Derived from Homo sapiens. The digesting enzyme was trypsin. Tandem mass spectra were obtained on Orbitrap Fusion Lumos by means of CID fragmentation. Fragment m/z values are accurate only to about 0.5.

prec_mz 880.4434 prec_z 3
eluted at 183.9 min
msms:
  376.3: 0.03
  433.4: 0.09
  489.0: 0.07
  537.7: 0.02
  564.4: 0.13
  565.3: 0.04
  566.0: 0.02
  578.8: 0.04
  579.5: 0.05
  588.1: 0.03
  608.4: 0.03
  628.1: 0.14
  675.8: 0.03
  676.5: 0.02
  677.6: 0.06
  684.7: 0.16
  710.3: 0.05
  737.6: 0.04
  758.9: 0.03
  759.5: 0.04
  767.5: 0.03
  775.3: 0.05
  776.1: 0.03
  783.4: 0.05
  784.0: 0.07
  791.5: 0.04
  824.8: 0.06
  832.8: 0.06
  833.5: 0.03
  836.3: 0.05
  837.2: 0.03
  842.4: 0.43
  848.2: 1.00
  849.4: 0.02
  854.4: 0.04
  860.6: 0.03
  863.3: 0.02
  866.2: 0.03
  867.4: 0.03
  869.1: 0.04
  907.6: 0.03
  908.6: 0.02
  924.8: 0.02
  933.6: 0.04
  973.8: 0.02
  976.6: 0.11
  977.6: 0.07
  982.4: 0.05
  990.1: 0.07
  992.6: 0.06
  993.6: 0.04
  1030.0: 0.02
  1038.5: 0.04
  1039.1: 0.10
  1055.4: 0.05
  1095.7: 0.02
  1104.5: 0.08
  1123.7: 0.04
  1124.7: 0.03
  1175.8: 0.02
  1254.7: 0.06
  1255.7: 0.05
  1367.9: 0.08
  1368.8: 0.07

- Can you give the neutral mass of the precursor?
  Mass (neutral) 2638.308 Da, computed as (m/z − 1.00728) × 3.

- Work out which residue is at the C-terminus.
  Lysine (K).

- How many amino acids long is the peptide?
  Residues: 20.

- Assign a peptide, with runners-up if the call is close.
  1. [TMT6plex]-LGAHEGLS[Phospho]PTPFMNSNLMGK[TMT6plex] [95%]

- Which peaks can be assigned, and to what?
  prec-H3PO4+++ = 848.2 | y10++ = 684.7 | b10-H2O++ = 628.1 | y3+ = 564.4 | b8-H3PO4+ = 976.6 | y2+ = 433.4 | y10+ = 1367.9 | b8-H3PO4++ = 489.0 | b8-H3PO4+ 13C = 977.6 | y10+ 13C = 1368.8 | y4+ = 677.6 | b10-H2O+ = 1254.7 | y7+ = 992.6 | b10-H2O+ 13C = 1255.7 | y12++ = 783.4 | y8+ = 1123.7 | y7+ 13C = 993.6 | b17++ = 1038.5 | y5+ = 791.5 | y3+ 13C = 565.3 | b5+ = 737.6 | y8+ 13C = 1124.7 | b4+ = 608.4 | b7+ = 907.6 | b10-H3PO4++ = 588.1 | y1+ = 376.3 | y6-H2O+ = 860.6

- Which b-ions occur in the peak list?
  b4, b5, b7 and b17.

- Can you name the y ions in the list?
  y1, y2, y3, y4, y5, y7, y8, y10 and y12.

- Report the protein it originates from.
  Transcription factor 12 (TCF12, Q99081), residues 91 to 110.

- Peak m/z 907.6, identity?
  m/z 907.6, ion b7+, the first 7 residues (LGAHEGL), charge 1+.